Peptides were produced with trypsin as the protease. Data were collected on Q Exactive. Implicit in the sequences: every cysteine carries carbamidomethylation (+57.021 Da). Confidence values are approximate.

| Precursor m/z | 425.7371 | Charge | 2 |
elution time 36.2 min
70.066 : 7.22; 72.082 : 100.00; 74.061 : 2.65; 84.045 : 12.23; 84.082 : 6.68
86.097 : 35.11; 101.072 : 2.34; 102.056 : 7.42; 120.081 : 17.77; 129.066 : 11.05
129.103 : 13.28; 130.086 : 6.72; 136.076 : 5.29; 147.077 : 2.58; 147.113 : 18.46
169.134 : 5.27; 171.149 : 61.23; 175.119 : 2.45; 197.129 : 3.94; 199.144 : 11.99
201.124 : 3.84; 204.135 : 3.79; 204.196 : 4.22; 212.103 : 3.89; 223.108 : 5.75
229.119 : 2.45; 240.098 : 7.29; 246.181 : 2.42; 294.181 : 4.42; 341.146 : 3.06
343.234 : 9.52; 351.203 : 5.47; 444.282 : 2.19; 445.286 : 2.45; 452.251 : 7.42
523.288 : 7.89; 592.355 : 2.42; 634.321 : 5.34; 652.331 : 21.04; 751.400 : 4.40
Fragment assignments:
147.113 y1+
294.181 y2+
351.203 y3+
452.251 y4+
523.288 y5+
652.331 y6+
751.400 y7+
199.144 b2+
129.103 y1-H2O+
130.086 y1-NH3+
634.321 y6-H2O+
171.149 a2+
201.124 internal-VE-CO
229.119 internal-VE
72.082 imm(V)
74.061 imm(T)
84.045 imm(E-H2O)
84.082 imm(K-NH3)
102.056 imm(E)
120.081 imm(F)
Peptide: VVEATGFK
Confidence: firm, 99%
Next best: n/a
Precursor error: +0.0 ppm
Intensity explained: 72%
Cleavages seen: 7 of 7
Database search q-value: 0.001
Order taken from the database: none